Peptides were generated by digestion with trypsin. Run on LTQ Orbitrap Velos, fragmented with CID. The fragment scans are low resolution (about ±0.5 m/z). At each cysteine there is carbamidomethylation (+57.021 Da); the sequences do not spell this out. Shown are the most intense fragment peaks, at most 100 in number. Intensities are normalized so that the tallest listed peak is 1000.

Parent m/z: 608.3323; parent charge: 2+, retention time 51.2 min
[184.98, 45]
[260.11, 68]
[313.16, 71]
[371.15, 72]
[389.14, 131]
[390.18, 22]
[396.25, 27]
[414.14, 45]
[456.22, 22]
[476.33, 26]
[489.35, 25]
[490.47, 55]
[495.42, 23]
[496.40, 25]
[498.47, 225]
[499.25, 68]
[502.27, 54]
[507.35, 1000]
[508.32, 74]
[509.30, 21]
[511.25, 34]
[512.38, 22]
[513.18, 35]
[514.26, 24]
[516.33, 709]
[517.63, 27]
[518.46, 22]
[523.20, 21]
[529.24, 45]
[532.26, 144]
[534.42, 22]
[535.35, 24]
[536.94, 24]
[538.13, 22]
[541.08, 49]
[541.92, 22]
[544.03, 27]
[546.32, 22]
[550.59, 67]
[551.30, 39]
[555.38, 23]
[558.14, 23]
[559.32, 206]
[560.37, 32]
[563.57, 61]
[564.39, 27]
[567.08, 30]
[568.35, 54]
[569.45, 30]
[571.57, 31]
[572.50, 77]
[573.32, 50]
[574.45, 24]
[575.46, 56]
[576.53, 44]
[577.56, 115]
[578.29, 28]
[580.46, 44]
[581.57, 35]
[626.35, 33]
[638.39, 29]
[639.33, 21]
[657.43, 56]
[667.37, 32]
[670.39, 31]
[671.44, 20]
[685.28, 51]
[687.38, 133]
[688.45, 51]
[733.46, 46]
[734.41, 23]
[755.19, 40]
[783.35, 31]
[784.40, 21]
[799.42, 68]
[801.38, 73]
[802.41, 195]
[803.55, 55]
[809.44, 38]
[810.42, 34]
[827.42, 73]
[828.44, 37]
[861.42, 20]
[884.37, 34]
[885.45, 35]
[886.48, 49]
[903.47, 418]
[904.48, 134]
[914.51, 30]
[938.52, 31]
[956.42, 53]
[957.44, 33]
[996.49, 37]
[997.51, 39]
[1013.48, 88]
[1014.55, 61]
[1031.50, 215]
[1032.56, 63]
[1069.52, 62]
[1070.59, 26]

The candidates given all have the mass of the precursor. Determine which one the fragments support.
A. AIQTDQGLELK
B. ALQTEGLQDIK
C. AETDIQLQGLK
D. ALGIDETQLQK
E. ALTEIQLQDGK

A
Tally of matched b and y ions: 18 for A, 11 for B, 8 for C, 7 for D and 8 for E.

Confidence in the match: 0.99
Labelled peaks:
260.11 → y(2)
389.14 → y(3)
502.27 → y(4)
559.32 → y(5)
687.38 → y(6)
802.41 → y(7)
903.47 → y(8)
1031.50 → y(9)
516.33 → y(9)++
313.16 → b(3)
414.14 → b(4)
529.24 → b(5)
827.42 → b(8)
956.42 → b(9)
1069.52 → b(10)
670.39 → y(6)-NH3
885.45 → y(8)-H2O
886.48 → y(8)-NH3
1013.48 → y(9)-H2O
507.35 → y(9)-H2O++
396.25 → b(4)-H2O
511.25 → b(5)-H2O
809.44 → b(8)-H2O
938.52 → b(9)-H2O
390.18 → y(3) isotope
560.37 → y(5) isotope
688.45 → y(6) isotope
803.55 → y(7) isotope
828.44 → b(8) isotope
904.48 → y(8) isotope
957.44 → b(9) isotope
1032.56 → y(9) isotope
1070.59 → b(10) isotope